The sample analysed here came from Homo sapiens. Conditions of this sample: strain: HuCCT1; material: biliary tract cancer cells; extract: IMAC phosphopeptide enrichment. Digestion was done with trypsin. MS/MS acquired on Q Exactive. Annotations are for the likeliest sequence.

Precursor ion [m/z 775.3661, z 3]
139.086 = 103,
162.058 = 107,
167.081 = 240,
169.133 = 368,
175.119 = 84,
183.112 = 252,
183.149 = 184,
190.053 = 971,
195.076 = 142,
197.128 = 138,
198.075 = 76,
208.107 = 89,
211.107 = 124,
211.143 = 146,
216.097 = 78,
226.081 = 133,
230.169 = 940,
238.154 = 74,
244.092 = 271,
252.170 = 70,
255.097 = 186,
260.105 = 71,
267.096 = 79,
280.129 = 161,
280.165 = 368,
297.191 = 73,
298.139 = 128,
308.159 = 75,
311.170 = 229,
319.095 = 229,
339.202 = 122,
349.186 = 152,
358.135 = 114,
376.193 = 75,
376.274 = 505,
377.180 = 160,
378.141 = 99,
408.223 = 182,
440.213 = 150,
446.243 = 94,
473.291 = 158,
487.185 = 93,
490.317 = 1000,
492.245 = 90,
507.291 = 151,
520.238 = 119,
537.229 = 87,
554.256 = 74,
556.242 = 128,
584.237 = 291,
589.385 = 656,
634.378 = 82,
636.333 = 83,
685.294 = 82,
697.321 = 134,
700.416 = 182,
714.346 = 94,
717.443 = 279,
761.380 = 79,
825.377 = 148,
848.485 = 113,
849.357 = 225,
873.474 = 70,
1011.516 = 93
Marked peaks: y1 at 376.274; y2 at 490.317; y3 at 589.385; y4 at 717.443; y5 at 848.485; b1 at 190.053; b2 at 319.095; y2-NH3 at 473.291; y4-NH3 at 700.416; b2-CH4SO at 255.097; b4-H3PO4 at 487.185; b5-H3PO4 at 584.237; b6-H3PO4 at 697.321; b7-H3PO4 at 825.377; a1 at 162.058; int(PVN) at 311.170; int(PLQ) at 339.202; int(NEN) at 358.135; int(S(+79.97)PL) at 378.141; int(PVNE) at 440.213; int(PVNEN) at 554.256; int(PVNENM) at 685.294; whole tag at 230.169
Match: (+42.01)-M(+15.99)EVS(+79.97)PLQPVNENMQVNK(+229.16)
Match confidence: 99%
PTMs: acetylation on the N-terminus, oxidation on M1, phosphorylation on S4 and a TMT 6/10/11-plex tag on K17; Theoretical neutral mass: 2323.0792 Da; Error: -1.2 ppm; Explained intensity: 56%; Backbone bonds with an ion: 7 of 16; Protein: DNA topoisomerase 2-alpha (TOP2A, P11388); Measured neutral mass: 2323.076 Da; Residues whose order the peaks leave open: V3-N12